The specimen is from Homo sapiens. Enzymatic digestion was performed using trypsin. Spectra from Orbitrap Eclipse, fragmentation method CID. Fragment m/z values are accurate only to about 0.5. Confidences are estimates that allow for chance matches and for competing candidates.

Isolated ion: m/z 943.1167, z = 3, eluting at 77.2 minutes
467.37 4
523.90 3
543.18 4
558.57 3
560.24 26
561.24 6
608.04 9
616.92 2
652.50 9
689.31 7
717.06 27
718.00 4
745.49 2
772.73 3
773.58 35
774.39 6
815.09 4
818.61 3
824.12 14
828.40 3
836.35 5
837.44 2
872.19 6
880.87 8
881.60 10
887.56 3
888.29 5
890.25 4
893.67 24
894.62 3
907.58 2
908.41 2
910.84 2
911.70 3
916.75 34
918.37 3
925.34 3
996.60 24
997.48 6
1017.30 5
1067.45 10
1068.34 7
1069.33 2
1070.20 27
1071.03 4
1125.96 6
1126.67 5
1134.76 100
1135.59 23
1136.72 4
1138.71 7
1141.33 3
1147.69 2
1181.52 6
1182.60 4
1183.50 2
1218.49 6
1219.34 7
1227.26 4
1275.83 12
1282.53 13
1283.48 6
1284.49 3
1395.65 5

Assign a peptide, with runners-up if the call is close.
* [TMTpro]-AYHEQLSVAEITNAC[Carbamidomethyl]FEPANQM (99%)

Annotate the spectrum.
b17^2 1134.76, b11^2 773.58, b14^2 916.75, b10^2 717.06, b16^2 1070.20, y5 560.24, b15^2 996.60, b12^2 824.12, y11 1282.53, b20^2 1275.83, y9 1067.45, b9^2 652.50, b8-18^2 608.04, b13^2 880.87, y9 13C 1068.34, y6 689.31, y11 13C 1283.48, y5 13C 561.24, y10 1181.52, y12 1395.65, y7 836.35, y10 13C 1182.60, y7 13C 837.44

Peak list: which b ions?
b9, b10, b11, b12, b13, b14, b15, b16, b17 and b20.

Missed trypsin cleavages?
Missed sites: 0.